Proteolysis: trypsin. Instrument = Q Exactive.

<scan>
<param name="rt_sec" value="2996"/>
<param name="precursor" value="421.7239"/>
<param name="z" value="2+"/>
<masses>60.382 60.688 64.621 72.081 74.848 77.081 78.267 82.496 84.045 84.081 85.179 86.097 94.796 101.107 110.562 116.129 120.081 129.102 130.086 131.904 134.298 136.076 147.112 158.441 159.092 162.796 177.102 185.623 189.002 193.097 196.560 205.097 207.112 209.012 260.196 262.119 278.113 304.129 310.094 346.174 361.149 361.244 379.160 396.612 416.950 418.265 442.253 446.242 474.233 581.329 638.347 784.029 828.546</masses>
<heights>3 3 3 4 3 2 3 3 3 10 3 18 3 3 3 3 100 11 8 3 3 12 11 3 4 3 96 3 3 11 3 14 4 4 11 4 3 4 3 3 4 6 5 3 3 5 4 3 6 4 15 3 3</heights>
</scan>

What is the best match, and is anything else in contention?
GFGYGTLK (prob. 0.99)

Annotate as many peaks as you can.
imm. K-NH3 84.081, imm. L/I 86.097, imm. K 101.107, imm. F 120.081, y1-H2O 129.102, y1-NH3 130.086, imm. Y 136.076, y1 147.112, a2 177.102, b2 205.097, y2 260.196, b3 262.119, internal GYG 278.113, y3 361.244, internal GYGT 379.160, y4 418.265, y5 581.329, y6 638.347